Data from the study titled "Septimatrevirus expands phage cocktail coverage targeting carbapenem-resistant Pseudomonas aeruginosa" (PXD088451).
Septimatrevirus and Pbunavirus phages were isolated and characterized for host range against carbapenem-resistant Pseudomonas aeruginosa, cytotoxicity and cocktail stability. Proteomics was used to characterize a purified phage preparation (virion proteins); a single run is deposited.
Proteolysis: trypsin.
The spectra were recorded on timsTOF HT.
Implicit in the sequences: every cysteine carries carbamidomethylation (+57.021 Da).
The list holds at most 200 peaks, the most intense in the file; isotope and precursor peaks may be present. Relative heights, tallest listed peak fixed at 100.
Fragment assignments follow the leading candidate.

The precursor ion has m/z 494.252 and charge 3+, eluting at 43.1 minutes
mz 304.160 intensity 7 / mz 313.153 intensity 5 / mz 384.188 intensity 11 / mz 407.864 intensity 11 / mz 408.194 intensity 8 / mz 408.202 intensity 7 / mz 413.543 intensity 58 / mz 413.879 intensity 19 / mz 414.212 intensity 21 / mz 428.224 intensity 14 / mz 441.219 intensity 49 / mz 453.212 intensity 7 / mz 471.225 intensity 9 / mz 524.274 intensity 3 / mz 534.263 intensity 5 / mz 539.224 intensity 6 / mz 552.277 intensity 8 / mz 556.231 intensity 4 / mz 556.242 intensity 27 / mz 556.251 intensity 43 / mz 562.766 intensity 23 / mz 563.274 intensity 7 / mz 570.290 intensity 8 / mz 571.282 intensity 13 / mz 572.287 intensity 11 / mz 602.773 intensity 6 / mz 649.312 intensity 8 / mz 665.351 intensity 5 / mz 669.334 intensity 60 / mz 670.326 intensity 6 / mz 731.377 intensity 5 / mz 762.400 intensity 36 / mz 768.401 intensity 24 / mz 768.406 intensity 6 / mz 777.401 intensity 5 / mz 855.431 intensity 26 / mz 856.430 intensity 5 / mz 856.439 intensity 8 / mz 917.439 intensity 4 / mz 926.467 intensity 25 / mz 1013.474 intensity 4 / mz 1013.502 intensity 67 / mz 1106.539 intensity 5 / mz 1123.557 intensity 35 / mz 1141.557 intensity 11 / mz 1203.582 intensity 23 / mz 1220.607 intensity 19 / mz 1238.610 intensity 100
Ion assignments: 304.160: y2 +ER; 441.219: y3 +H; 556.251: y4 +D; 669.334: y5 +I; 768.401: y6 +V; 855.431: y7 +S; 428.224: y7^2; 926.467: y8 +A; 1013.502: y9 +S; 1141.557: y10 +Q; 571.282: y10^2; 1238.610: y11 +P; 413.543: y11^3; 539.224: y4-17; 1123.557: y10-18; 562.766: y10-17^2; 1220.607: y11-18; 313.153: int PQS; 384.188: int PQSA; 570.290: int PQSASV; 413.879: y11^3 M+1; 414.212: y11^3 M+2; 856.430: y7 M+1; 856.439: y7 M+1
Best match: ELPQSASVIDHER
Match confidence: 0.99
PTMs: none
Bond coverage: 10 of 12
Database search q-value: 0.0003
Precursor neutral mass: 1479.734 Da